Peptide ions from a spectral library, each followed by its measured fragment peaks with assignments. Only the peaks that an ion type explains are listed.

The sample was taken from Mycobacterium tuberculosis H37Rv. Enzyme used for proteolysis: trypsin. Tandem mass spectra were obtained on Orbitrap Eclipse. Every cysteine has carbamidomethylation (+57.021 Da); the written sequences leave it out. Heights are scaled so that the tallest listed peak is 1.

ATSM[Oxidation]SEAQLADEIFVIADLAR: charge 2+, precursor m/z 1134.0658
- 175.119,0.218 = y1
- 235.074,0.161 = internal SM[Oxidation]
- 242.114,0.136 = b3-H2O
- 246.155,0.100 = y2
- 359.241,0.573 = y3
- 389.150,0.131 = b4-H2O
- 474.269,0.197 = y4
- 476.184,0.082 = b5-H2O
- 545.306,0.469 = y5
- 605.226,0.122 = b6-H2O
- 623.236,0.103 = b6
- 658.390,0.564 = y6
- 676.265,0.136 = b7-H2O
- 694.275,0.118 = b7
- 757.457,0.318 = y7
- 804.323,0.083 = b8-H2O
- 904.527,0.582 = y8
- 935.417,0.098 = b9
- 1017.608,0.255 = y9
- 1146.651,0.374 = y10
- 1261.681,0.543 = y11
- 1262.683,0.552 = y11 iso1
- 1332.718,1.000 = y12
- 1445.801,0.422 = y13
- 1446.801,0.509 = y13 iso1
- 1556.841,0.105 = y14-NH3
- 1573.860,0.139 = y14
- 1574.858,0.153 = y14 iso1
- 1644.899,0.141 = y15
- 1645.895,0.198 = y15 iso1
Reliability: 99%